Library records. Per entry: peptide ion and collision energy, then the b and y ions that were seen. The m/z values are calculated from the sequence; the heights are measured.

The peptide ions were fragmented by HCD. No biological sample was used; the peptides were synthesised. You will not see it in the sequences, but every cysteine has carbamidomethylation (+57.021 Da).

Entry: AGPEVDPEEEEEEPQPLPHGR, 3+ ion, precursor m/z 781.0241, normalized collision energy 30
129.066; 3.4 b2
175.119; 6.5 y1
226.119; 41.2 b3
232.140; 11.1 y2
233.630; 11.2 y4^2
338.698; 8.2 y6^2
355.161; 15.3 b4
369.199; 5.1 y3
451.254; 24.9 y8^2
454.230; 10.9 b5
466.252; 72.6 y4
569.257; 11.1 b6
579.336; 6.8 y5
676.389; 100.0 y6
773.860; 1.9 y13^2
795.352; 2.2 b8
804.448; 4.5 y7
886.908; 30.6 y15^2
901.500; 61.7 y8
924.395; 2.4 b9
944.421; 15.0 y16^2
993.956; 7.1 y17^2
1030.543; 7.7 y9
1058.477; 2.5 y18^2
1107.003; 2.8 y19^2
1159.585; 5.6 y10
1182.480; 3.2 b11
1288.628; 5.2 y11
1311.522; 4.0 b12
1440.565; 4.5 b13

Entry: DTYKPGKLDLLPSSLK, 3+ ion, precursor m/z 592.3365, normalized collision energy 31
147.113; 25.5 y1
217.082; 24.7 b2
260.197; 7.9 y2
266.160; 6.6 y5^2
347.229; 6.0 y3
380.145; 4.4 b3
452.250; 13.8 b8^2
508.240; 4.6 b4
509.764; 19.0 b9^2
531.314; 100.0 y5
566.306; 10.7 b10^2
605.293; 4.5 b5
622.848; 10.5 b11^2
634.385; 58.6 y12^2
644.398; 23.0 y6
662.314; 5.5 b6
698.432; 15.8 y13^2
757.482; 22.3 y7
758.406; 4.8 b14^2
779.964; 16.1 y14^2
790.409; 10.8 b7
872.509; 31.5 y8
985.593; 6.6 y9
1018.520; 5.3 b9
1244.688; 4.7 b11
1267.762; 5.1 y12

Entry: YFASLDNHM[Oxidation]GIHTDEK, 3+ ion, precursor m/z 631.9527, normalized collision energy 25
147.113; 1.2 y1
276.155; 8.6 y2
311.139; 22.8 b2
315.148; 0.4 y5^2
382.176; 4.7 b3
391.182; 0.9 y3
469.208; 1.0 b4
473.719; 0.4 y8^2
492.230; 1.8 y4
542.248; 0.9 y9^2
576.743; 0.2 b10^2
582.292; 0.3 b5
599.269; 4.4 y10^2
629.289; 2.5 y5
656.783; 7.1 y11^2
697.319; 0.4 b6
701.814; 0.4 b12^2
713.325; 6.9 y12^2
742.373; 0.3 y6
752.338; 0.9 b13^2
756.841; 23.5 y13^2
792.360; 100.0 y14^2
799.394; 1.7 y7
809.851; 8.6 b14^2
865.894; 18.3 y15^2
874.373; 0.5 b15^2
946.430; 0.9 y8
948.421; 0.2 b8
1083.489; 0.3 y9
1197.532; 0.3 y10
1265.562; 0.1 b11
1312.559; 0.3 y11

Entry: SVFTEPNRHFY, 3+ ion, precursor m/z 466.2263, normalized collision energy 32
182.081; 8.4 y1
187.108; 28.0 b2
329.150; 19.1 y2
368.680; 2.0 y5^2
417.206; 56.2 y6^2
466.208; 6.6 y3
481.728; 6.0 y7^2
532.251; 17.8 y8^2
605.786; 26.6 y9^2
622.310; 4.4 y4
736.353; 9.7 y5
833.405; 100.0 y6
962.448; 20.3 y7
1063.496; 10.5 y8

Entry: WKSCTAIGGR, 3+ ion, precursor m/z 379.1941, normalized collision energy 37
158.094; 41.7 b2^2
175.119; 58.0 y1
232.140; 9.6 y2
289.162; 100.0 y3
315.182; 6.1 b2
402.246; 65.3 y4
473.283; 20.5 y5
574.331; 5.6 y6
734.361; 4.3 y7
821.393; 5.4 y8

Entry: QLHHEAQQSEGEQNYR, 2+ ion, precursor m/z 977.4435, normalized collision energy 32
175.119; 11.2 y1
338.182; 6.8 y2
379.209; 33.8 b3
452.225; 6.7 y3
516.268; 9.7 b4
580.284; 14.0 y4
645.310; 11.5 b5
716.347; 5.5 b6
766.348; 23.7 y6
788.343; 63.2 y13^2
844.406; 4.3 b7
856.872; 100.0 y14^2
895.390; 6.6 y7
913.414; 6.4 y15^2
982.422; 15.8 y8
1110.481; 21.4 y9
1238.540; 25.5 y10
1309.577; 52.3 y11
1438.619; 44.6 y12
1575.678; 43.8 y13

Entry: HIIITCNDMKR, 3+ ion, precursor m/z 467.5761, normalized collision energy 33
175.119; 67.1 y1
217.631; 18.3 y3^2
251.150; 100.0 b2
275.144; 5.4 y4^2
289.687; 4.7 b5^2
303.214; 19.8 y2
332.166; 4.7 y5^2
364.234; 85.4 b3
412.181; 19.1 y6^2
434.254; 52.7 y3
462.705; 36.3 y7^2
477.318; 61.3 b4
484.237; 2.1 b8^2
519.247; 25.6 y8^2
549.281; 45.0 y4
575.789; 19.3 y9^2
578.366; 15.9 b5
632.331; 8.0 y10^2
663.324; 64.3 y5
738.397; 3.7 b6
823.355; 45.0 y6
852.440; 1.7 b7
924.403; 84.4 y7
967.467; 3.8 b8
1037.487; 22.4 y8

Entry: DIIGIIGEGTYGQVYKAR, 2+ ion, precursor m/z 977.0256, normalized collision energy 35
175.119; 7.4 y1
229.118; 37.2 b2
246.156; 8.3 y2
342.202; 17.3 b3
374.251; 7.1 y3
399.224; 100.0 b4
512.308; 22.5 b5
537.314; 9.8 y4
543.291; 0.6 y9^2
571.801; 2.9 y10^2
625.392; 1.4 b6
664.833; 6.6 y12^2
682.413; 0.9 b7
721.375; 8.0 y13^2
764.441; 2.1 y6
777.917; 1.4 y14^2
806.428; 4.2 y15^2
811.456; 0.6 b8
821.463; 10.3 y7
862.970; 2.8 y16^2
919.512; 0.3 y17^2
969.525; 0.5 b10
984.526; 6.7 y8
1085.574; 3.7 y9
1142.595; 14.7 y10
1271.638; 4.5 y11
1328.659; 21.6 y12
1441.743; 7.5 y13
1611.849; 0.3 y15